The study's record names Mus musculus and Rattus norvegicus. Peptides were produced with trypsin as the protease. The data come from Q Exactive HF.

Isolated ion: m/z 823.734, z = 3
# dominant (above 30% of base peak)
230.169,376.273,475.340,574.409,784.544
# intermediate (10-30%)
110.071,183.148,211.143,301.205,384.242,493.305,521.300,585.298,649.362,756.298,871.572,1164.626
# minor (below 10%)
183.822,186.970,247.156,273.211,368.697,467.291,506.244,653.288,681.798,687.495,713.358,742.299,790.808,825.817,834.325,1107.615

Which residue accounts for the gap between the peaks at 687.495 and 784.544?
The two peaks differ by 97.049; this matches proline (P), residue mass 97.053.

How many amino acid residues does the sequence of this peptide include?
Number of residues: 18.

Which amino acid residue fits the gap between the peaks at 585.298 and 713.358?
Delta = 128.060; match: glutamine (Q) (residue mass 128.059).

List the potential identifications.
(+229.16)-AM(+15.99)HQSQTM(+15.99)EGC(+45.99)SSPIVVK(+229.16)
ID confidence: confident

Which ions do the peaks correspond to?
784.544 is y5, 376.273 is y1, 475.340 is y2, 230.169 is cleaved tag, 574.409 is y3, 585.298 is b3, 521.300 is b3-CH4SO, 384.242 is b2-CH4SO, 183.148 is internal-PI-CO, 301.205 is b1, 871.572 is y6, 211.143 is internal-PI, 756.298 is b11++, 110.071 is immonium H, 1164.626 is y9, 649.362 is b4-CH4SO, 653.288 is b9++, 790.808 is b12-H2O++, 681.798 is b10++, 713.358 is b4, 834.325 is b13-H2O++, 687.495 is y4, 506.244 is b7-H2O++, 273.211 is a1

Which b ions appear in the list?
b1, b3, b4, b9, b10 and b11.

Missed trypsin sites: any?
Zero missed sites.